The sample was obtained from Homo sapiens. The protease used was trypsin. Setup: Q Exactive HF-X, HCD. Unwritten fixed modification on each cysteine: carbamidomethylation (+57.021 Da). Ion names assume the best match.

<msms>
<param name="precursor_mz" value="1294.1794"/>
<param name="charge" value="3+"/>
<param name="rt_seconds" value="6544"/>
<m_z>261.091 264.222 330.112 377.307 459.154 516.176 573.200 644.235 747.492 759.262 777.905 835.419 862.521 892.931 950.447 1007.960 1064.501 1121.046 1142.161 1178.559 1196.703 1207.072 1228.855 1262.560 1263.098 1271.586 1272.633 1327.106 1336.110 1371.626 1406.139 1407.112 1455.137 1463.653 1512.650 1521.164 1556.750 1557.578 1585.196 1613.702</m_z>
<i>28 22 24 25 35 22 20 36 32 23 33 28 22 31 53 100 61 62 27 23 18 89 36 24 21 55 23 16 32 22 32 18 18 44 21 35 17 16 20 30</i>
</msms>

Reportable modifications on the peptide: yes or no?
Yes, phosphorylation on S3, phosphorylation on S10, a heavy SILAC label on R25 and a SILAC label on K34.

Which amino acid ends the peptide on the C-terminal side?
K, lysine.

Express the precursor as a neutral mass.
Using (m/z − 1.00728) × 3, the mass is 3879.516 Da.

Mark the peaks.
264.222 (y2), 377.307 (y3), 747.492 (y6), 862.521 (y7), 777.905 (y13^2), 835.419 (y14^2), 892.931 (y15^2), 950.447 (y16^2), 1007.960 (y17^2), 1064.501 (y18^2), 1121.046 (y19^2), 1178.559 (y20^2), 1207.072 (y21^2), 1271.586 (y22^2), 1336.110 (y23^2), 1371.626 (y24^2), 1455.137 (y25^2), 1512.650 (y26^2), 261.091 (b2), 1327.106 (y23-H2O^2), 1406.139 (y25-H3PO4^2), 1463.653 (y26-H3PO4^2), 1521.164 (y27-H3PO4^2), 1585.196 (y29-H3PO4^2), 1613.702 (y30-H3PO4^2), 330.112 (b3-H3PO4), 459.154 (b4-H3PO4), 516.176 (b5-H3PO4), 573.200 (b6-H3PO4), 644.235 (b7-H3PO4), 759.262 (b8-H3PO4)

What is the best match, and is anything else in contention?
MES[+79.9663]EGGADDS[+79.9663]AEEGDLLDDDDNEDR[+6.0201]GDDQLELIK[+4.0251]
Conf.: almost certain

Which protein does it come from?
Heterogeneous nuclear ribonucleoproteins C1/C2 (HNRNPC, P07910), residues 251 to 284.

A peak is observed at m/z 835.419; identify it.
The peak at m/z 835.419 belongs to y14^2, i.e. the last 14 residues (DNEDRGDDQLELIK), charge 2+.

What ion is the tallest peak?
The signal at m/z 1007.960 corresponds to y17^2, namely the last 17 residues (DDDDNEDRGDDQLELIK), charge 2+.